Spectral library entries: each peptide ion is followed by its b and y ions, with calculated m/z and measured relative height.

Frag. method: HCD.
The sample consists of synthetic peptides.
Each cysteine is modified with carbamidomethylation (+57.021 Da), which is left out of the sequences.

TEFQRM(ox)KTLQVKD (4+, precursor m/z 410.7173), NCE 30
134.045 88 y1
231.098 91 b2
262.140 62 y2
361.208 23 y3
421.568 11 y10^3
460.243 10 b11^3
470.590 100 y11^3
489.267 19 y4
513.605 47 y12^3
602.351 21 y5
703.398 22 y6

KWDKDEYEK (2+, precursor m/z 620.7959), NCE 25
147.113 30 y1
276.155 17 y2
439.219 16 y3
556.748 55 y8^2
568.261 18 y4
673.330 18 b5
926.410 55 y7
1094.479 36 b8
1112.490 100 y8

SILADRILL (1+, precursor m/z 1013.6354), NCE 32
201.123 15 b2
314.207 23 b3
385.245 8 b4
500.271 6 b5
514.371 100 y4
629.398 4 y5
656.373 54 b6
700.435 6 y6
769.457 11 b7
882.541 28 b8

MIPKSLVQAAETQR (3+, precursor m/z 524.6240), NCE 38
175.119 39 y1
245.132 32 b2
302.656 1 y5^2
303.178 10 y2
404.225 54 y3
533.268 52 y4
557.312 3 b5
604.305 78 y5
615.844 14 y11^2
664.370 22 y12^2
670.396 5 b6
675.342 100 y6
769.464 3 b7
803.401 67 y7
897.523 1 b8
902.469 42 y8
1015.553 20 y9
1102.585 70 y10
1230.680 5 y11

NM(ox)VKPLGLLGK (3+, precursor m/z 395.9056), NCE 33
147.113 40 y1
159.113 11 y3^2
204.134 93 y2
215.655 4 y4^2
244.166 6 y5^2
262.086 28 b2
317.218 98 y3
349.234 22 y7^2
361.154 10 b3
413.281 23 y8^2
430.302 20 y4
487.324 100 y5
536.333 9 y10^2
600.408 16 y6
697.461 79 y7
825.556 5 y8

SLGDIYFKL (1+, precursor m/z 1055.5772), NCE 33
201.123 36 b2
258.145 13 b3
260.197 50 y2
373.172 100 b4
407.265 25 y3
486.256 29 b5
570.329 24 y4
649.319 15 b6
683.413 8 y5
796.388 5 b7
798.440 2 y6
855.461 5 y7